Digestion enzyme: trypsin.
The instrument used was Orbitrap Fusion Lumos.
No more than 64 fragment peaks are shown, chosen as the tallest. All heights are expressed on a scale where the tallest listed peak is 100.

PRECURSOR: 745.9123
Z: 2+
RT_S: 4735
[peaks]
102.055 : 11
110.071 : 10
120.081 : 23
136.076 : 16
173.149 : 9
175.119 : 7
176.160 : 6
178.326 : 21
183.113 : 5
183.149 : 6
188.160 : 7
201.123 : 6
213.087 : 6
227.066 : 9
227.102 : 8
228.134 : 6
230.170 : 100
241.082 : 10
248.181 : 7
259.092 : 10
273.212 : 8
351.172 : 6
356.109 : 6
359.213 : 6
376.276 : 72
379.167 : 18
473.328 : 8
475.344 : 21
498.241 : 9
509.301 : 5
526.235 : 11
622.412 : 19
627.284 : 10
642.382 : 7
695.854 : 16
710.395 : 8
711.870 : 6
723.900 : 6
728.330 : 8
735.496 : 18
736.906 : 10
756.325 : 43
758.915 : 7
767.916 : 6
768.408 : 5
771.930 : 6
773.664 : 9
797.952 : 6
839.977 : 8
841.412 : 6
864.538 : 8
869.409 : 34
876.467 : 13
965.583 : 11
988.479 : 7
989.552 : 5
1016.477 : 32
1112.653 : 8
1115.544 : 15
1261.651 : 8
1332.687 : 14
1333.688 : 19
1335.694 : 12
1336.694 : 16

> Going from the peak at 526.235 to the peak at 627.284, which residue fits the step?
The distance between the peaks is 101.049, which fits the residue mass of threonine (T), 101.048.

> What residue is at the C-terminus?
Lysine, symbol K.

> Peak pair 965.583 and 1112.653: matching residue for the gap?
With a residue mass of 147.068, phenylalanine (F) matches the gap of 147.070.

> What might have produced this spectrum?
#1 (+229.16)-C(+45.99)FTELFVK(+229.16)	99%

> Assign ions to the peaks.
- 102.055: immonium E
- 120.081: immonium F
- 230.170: whole tag
- 351.172: a1
- 376.276: y1
- 379.167: b1
- 475.344: y2
- 498.241: a2
- 526.235: b2
- 622.412: y3
- 627.284: b3
- 728.330: a4
- 735.496: y4
- 736.906: p-H2O 2+
- 756.325: b4
- 841.412: a5
- 864.538: y5
- 869.409: b5
- 965.583: y6
- 988.479: a6
- 1016.477: b6
- 1112.653: y7
- 1115.544: b7